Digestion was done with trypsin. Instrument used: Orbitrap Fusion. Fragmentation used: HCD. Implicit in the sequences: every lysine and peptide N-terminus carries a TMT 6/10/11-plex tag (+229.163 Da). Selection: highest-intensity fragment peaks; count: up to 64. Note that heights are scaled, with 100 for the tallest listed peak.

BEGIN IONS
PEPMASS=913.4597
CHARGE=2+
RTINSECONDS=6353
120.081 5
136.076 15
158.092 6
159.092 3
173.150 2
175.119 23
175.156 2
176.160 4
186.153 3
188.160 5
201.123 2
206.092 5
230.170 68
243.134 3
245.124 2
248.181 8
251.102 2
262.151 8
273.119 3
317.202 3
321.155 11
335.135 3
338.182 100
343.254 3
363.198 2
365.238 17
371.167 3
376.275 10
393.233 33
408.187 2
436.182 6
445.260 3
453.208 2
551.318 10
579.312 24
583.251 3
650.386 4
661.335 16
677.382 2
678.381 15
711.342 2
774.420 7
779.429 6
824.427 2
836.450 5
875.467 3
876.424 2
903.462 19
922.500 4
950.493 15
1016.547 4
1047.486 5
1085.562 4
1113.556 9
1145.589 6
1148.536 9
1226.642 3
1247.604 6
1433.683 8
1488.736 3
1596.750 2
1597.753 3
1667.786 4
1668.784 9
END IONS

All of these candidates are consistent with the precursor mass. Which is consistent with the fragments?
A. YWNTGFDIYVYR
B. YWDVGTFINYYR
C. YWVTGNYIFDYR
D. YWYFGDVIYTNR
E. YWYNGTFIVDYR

Answer: C

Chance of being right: 0.99
Identified fragments:
  120.081 imm. F
  136.076 imm. Y
  158.092 y1-NH3
  159.092 imm. W
  175.119 y1
  201.123 int(VT)
  230.170 cleaved tag
  273.119 int(TGN)
  321.155 y2-NH3
  335.135 int(GNY)
  338.182 y2
  365.238 a1
  393.233 b1
  436.182 y3-NH3
  453.208 y3
  551.318 a2
  579.312 b2
  583.251 y4-NH3
  650.386 a3
  678.381 b3
  779.429 b4
  836.450 b5
  876.424 y6
  922.500 a6
  950.493 b6
  1047.486 y8
  1085.562 a7
  1113.556 b7
  1148.536 y9
  1226.642 b8
  1247.604 y10
  1433.683 y11
  1488.736 b10